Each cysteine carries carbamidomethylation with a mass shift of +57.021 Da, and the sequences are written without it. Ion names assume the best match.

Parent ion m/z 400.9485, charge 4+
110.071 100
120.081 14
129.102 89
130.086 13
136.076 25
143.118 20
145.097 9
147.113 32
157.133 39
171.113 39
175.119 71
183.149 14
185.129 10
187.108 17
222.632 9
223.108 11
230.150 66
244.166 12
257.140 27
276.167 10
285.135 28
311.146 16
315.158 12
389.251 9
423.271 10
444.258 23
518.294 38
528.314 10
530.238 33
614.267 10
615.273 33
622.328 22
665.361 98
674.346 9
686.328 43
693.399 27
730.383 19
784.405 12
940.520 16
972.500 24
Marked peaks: immonium H 110.07 | immonium F 120.08 | y1 175.12 | y4 2+ 222.63 | a2 257.14 | y2 276.17 | b2 285.14 | y4 444.26 | y6 674.35
Rank 1: HFGIDDNKETPATR
P(correct): 0.90
PTMs: none; Calculated monoisotopic mass: 1599.7641 Da; Bond coverage: 5 of 13

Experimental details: Digestion of the proteins employed trypsin. MS/MS acquired on Orbitrap Exploris 480.